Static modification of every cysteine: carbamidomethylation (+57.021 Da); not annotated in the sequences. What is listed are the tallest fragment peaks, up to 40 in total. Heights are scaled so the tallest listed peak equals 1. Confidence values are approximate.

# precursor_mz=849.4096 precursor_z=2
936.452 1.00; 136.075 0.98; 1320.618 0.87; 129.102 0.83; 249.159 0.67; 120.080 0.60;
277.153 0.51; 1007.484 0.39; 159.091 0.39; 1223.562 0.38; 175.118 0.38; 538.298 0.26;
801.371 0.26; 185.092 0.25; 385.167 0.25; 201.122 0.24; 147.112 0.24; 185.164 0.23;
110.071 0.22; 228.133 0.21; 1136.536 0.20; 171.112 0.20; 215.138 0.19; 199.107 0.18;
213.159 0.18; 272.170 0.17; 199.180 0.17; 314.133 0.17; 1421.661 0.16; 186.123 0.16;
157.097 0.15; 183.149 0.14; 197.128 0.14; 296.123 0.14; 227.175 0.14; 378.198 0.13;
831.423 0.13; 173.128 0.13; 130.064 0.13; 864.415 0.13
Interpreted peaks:
175.12,y1
538.30,y4
936.45,y7
1007.48,y8
1136.54,y9
1223.56,y10
1320.62,y11
1421.66,y12
277.15,b2
378.20,b3
249.16,a2
157.10,int(PS-CO)
171.11,int(TP-CO)
185.09,int(PS)
199.11,int(TP)
296.12,int(PSE-H2O)
314.13,int(PSE)
385.17,int(PSEA)
136.08,Imm-Y
159.09,Imm-W
Leading candidate: LYTPSEAPWDLYSR
How sure: 0.99
Molecular formula: C79H112N18O24
Share of listed intensity explained: 62%
Cleavages seen: 8 of 13
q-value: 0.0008

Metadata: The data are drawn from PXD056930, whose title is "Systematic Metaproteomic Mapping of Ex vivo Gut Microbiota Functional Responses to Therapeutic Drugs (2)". The digest was prepared with trypsin. The measurements used Orbitrap Exploris 480 as the mass spectrometer and HCD for fragmentation.